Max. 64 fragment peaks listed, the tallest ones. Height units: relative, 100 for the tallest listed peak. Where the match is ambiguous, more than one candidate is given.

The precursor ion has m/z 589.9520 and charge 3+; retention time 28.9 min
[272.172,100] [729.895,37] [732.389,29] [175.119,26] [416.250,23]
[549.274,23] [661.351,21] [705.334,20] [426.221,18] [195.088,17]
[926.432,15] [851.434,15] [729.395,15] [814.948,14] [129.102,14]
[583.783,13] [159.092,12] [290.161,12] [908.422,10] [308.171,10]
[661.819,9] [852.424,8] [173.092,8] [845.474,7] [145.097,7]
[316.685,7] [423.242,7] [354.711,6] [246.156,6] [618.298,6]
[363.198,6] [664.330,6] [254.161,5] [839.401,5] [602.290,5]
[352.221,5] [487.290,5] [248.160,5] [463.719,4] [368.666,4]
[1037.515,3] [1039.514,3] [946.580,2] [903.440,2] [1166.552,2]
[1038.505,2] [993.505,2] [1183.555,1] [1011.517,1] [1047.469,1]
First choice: LVRETHDWESGADPR
ID confidence: strong, 90%
Modifications: none
Elemental formula: C75H114N24O26
Error: +0.3 ppm
Intensity explained: 35%
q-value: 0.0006
Protein: Zinc finger protein 646 (Zfp646, Q6NV66)
Measured neutral mass: 1766.834 Da
Order not fixed by the main ion series: L1-D7, S10-D13
Ion assignments:
159.092 → imm W
175.119 → y1
254.161 → y2-H2O
272.172 → y2
426.221 → b7²⁺
583.783 → b9²⁺
602.290 → y6
618.298 → b10-H2O²⁺
851.434 → b7
1037.515 → b8
1166.552 → b9

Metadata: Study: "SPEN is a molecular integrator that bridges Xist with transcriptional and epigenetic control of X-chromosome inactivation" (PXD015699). The sample analysed here came from Mus musculus. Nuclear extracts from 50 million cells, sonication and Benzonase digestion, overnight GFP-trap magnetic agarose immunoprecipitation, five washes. Sample conditions: material: nuclear extract; extract: GFP-trap immunoprecipitate. Digestion: trypsin. How were the spectra acquired? On Q Exactive HF-X, using HCD.